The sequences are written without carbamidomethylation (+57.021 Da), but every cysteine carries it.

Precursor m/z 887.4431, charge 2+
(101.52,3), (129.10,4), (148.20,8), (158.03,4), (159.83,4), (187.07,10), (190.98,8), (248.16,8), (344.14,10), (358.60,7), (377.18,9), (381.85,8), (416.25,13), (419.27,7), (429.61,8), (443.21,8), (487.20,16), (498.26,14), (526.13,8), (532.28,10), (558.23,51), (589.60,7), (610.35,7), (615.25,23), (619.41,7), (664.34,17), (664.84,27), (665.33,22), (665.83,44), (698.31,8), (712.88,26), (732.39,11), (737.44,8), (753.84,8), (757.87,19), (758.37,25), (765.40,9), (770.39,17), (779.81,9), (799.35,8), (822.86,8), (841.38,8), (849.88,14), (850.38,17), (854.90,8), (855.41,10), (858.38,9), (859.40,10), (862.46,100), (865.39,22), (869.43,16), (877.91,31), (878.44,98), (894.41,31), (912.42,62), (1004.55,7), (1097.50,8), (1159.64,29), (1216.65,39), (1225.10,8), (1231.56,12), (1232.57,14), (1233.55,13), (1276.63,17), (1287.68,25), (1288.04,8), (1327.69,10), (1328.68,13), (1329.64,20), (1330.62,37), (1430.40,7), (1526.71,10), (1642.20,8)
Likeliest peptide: FSDHAGPSIPPAVSYTK [confident]
PTMs: none
Theoretical neutral mass: 1772.8733 Da
Mass error: -1.0 ppm
Share of listed intensity explained: 46%
Backbone bonds with an ion: 9 of 16
Precursor neutral mass: 1772.872 Da
Residues the ladder does not order: F1-S2, P7-S8, P10-V13, S14-Y15, T16-K17
Peak annotations: y(1)-H2O+ at 129.10 | y(2)+ at 248.16 | b(4)+ at 487.20 | y(4)+ at 498.26 | b(5)+ at 558.23 | b(6)+ at 615.25 | y(14)++ at 712.88 | y(15)++ at 770.39 | b(8)+ at 799.35 | y(8)+ at 862.46 | p-H2O++ at 878.44 | b(9)-H2O+ at 894.41 | b(9)+ at 912.42 | y(11)+ at 1159.64 | y(12)+ at 1216.65 | b(13)+ at 1276.63 | y(13)+ at 1287.68 | b(15)+ at 1526.71

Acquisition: Sample details: run type: standard. Fragmentation type: HCD. Material: synthetic peptides.